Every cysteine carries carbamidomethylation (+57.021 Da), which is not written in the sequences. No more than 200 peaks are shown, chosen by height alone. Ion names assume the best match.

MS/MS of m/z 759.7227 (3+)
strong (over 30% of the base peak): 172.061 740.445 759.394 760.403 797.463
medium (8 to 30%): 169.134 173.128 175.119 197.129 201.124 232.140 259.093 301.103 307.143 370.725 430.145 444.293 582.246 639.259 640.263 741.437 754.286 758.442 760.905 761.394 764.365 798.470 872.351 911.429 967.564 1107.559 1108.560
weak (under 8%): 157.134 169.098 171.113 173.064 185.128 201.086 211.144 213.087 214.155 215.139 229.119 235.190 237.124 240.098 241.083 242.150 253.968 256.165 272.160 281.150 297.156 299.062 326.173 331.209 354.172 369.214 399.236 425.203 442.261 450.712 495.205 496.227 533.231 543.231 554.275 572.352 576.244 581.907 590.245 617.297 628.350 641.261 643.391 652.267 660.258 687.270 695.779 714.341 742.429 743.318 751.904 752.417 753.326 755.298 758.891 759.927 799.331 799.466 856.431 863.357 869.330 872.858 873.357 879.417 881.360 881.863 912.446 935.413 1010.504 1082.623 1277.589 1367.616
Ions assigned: 171.113 = b2+, 175.119 = y1+, 214.155 = a3+, 232.140 = y2+, 242.150 = b3+, 297.156 = internal PAQ, 331.209 = y3+, 370.725 = y7++, 399.236 = y8++, 444.293 = y4+, 572.352 = y5+, 643.391 = y6+, 740.445 = y7+, 797.463 = y8+, 798.470 = y8+ isotope, 935.413 = b9+, 967.564 = y10+, 1367.616 = b13+
Call: LGAESQFSDFLDGLGPAQIVGR
Confidence in the match: 0.99
Competing matches: nothing close
Modifications: none; Formula: C101H157N27O33; Theoretical neutral mass: 2276.1437 Da; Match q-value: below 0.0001; Measured neutral mass: 2276.146 Da; Order not fixed by the main ion series: L1-G2, E4-D9, F10-D12

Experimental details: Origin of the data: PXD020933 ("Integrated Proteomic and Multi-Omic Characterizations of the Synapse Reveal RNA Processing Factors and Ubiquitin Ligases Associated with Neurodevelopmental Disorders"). Organisms in this study: Homo sapiens and Mus musculus. Recorded for this sample: strain: hiPSC-derived induced neurons; material: induced neurons; time: 3 weeks; extract: postsynaptic density fraction. The digestion used trypsin. How were the spectra acquired? On Q Exactive, using HCD.